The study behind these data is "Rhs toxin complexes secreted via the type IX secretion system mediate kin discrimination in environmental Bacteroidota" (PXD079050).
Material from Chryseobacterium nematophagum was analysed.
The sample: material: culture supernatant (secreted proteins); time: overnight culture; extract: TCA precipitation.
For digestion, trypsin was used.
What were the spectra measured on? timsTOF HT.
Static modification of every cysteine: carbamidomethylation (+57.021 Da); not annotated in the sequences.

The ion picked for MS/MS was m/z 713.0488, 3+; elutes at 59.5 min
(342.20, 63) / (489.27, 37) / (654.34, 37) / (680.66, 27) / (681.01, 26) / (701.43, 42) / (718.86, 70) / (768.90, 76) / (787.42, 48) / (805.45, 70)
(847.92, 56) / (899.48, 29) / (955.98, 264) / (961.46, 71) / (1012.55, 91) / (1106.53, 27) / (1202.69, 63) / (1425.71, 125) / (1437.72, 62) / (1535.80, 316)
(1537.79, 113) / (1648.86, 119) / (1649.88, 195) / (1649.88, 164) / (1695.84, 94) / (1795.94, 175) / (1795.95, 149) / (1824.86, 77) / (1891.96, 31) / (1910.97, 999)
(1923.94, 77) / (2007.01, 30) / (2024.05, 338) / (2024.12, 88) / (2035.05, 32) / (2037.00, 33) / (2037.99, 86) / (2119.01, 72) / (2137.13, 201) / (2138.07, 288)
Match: ILDFLVENTRMPFTEIAK (prob. 0.90)
Mods: none; Molecular formula: C98H157N23O28S; Precursor mass error: -2.0 ppm; Backbone bonds with an ion: 8 of 17; Protein: AsnC family transcriptional regulator (D1631_15395, A0A3M7TJD9); Residues: 12-29; Protein's organism: Chryseobacterium nematophagum; Precursor neutral mass: 2136.125 Da; Stretches of unproven order: N8-M11, P12-K18
Identified fragments:
(342.20, 63) = b3 / (489.27, 37) = b4 / (654.34, 37) = y11++ / (680.66, 27) = ? / (681.01, 26) = ? / (701.43, 42) = b6 / (718.86, 70) = y12++ / (768.90, 76) = ? / (787.42, 48) = ? / (805.45, 70) = y7
(847.92, 56) = ? / (899.48, 29) = ? / (955.98, 264) = y16++ / (961.46, 71) = ? / (1012.55, 91) = y17++ / (1106.53, 27) = ? / (1202.69, 63) = ? / (1425.71, 125) = ? / (1437.72, 62) = ? / (1535.80, 316) = y13
(1537.79, 113) = ? / (1648.86, 119) = y14 / (1649.88, 195) = ? / (1649.88, 164) = ? / (1695.84, 94) = ? / (1795.94, 175) = y15 / (1795.95, 149) = ? / (1824.86, 77) = ? / (1891.96, 31) = ? / (1910.97, 999) = y16
(1923.94, 77) = ? / (2007.01, 30) = y17-NH3 / (2024.05, 338) = y17 / (2024.12, 88) = ? / (2035.05, 32) = ? / (2037.00, 33) = ? / (2037.99, 86) = ? / (2119.01, 72) = ? / (2137.13, 201) = parent / (2138.07, 288) = ?